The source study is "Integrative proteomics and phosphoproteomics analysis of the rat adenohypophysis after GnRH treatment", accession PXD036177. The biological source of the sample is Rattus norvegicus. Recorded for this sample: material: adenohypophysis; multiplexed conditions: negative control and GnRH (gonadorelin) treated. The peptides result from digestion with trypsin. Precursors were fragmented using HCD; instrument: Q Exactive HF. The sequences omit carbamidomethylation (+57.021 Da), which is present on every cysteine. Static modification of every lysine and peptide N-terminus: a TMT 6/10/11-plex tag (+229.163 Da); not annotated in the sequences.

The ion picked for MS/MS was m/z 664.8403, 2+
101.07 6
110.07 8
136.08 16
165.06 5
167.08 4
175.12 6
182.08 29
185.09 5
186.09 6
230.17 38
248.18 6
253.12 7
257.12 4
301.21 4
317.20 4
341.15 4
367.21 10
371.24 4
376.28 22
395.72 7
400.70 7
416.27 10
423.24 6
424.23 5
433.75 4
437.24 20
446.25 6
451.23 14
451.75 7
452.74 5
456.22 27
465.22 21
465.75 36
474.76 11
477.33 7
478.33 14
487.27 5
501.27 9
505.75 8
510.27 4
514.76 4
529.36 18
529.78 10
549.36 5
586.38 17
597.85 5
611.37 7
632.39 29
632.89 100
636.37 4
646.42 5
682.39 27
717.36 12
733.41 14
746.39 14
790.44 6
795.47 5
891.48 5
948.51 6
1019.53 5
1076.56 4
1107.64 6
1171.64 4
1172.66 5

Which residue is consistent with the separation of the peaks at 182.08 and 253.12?
Subtraction gives 71.04, which matches the residue mass of alanine (A) (71.04).

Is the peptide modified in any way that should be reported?
Yes - oxidation on M5.

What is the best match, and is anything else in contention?
SVIGM(ox)GTGAGAY
P(correct): 99%

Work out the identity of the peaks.
y(1) (182.08), y(2) (253.12), b(1) (317.20), b(2) (416.27), b(3) (529.36), b(4) (586.38), b(5) (733.41), b(6) (790.44), b(7) (891.48), b(8) (948.51), b(9) (1019.53), b(10) (1076.56), imm(Y) (136.08), whole tag (230.17)

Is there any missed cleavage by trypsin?
None present.